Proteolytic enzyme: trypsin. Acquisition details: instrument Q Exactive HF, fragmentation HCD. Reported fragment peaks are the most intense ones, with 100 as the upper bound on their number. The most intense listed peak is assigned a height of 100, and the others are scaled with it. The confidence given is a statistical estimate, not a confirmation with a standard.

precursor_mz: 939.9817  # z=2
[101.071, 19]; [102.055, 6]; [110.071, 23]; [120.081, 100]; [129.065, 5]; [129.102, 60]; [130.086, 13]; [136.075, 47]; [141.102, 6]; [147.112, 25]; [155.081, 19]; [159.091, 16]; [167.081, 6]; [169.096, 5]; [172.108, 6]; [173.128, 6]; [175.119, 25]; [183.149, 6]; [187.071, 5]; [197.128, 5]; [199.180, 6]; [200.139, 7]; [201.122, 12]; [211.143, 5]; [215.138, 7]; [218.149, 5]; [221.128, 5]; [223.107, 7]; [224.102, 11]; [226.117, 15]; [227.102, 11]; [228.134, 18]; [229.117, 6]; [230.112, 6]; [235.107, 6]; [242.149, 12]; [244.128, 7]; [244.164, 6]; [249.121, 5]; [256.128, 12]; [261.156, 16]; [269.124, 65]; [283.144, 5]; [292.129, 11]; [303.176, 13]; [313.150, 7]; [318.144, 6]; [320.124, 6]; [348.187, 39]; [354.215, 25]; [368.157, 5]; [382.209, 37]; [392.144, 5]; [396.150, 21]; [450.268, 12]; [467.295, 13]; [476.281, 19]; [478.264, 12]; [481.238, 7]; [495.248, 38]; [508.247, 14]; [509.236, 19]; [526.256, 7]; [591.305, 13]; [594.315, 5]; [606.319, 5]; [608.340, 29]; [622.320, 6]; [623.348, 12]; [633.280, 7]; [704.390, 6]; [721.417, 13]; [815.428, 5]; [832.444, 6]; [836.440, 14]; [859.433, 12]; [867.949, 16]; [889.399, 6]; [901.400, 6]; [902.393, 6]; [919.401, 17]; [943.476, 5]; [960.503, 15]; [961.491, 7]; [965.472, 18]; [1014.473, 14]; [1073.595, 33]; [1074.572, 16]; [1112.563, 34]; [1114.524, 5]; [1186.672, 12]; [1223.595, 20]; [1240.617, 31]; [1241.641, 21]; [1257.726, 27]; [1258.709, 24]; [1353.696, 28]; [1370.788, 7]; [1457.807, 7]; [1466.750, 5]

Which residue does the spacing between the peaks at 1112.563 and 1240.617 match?
The gap amounts to 128.054; the matching residue is glutamine (Q) at residue mass 128.059.

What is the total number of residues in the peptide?
Residues: 17.

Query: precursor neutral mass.
1877.949 Da; that is (m/z − 1.00728) times 2.

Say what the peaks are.
mz,ion
120.081,Imm-F
269.124,PGN internal
129.102,y_1-H2O
348.187,y_3
495.248,y_4
382.209,PGNL internal
1112.563,y_9
1240.617,y_10
608.340,y_5
1353.696,y_11
147.112,y_1
396.150,b_5-NH3
1223.595,y_10-NH3
101.071,Imm-Q
509.236,b_6-NH3
965.472,y_8
261.156,y_2
867.949,y_15^2+
836.440,y_7
508.247,b_6-H2O
721.417,y_6
130.086,y_1-NH3
591.305,y_5-NH3
623.348,PGNLLQ internal
859.433,y_15-NH3^2+
224.102,b_3-H2O
244.128,y_2-NH3
526.256,b_6
704.390,y_6-NH3
622.320,b_7-NH3
102.055,Imm-E
392.144,FED internal

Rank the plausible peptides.
- GSPGNLLQFEDILFSNK | 99%

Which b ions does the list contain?
b6.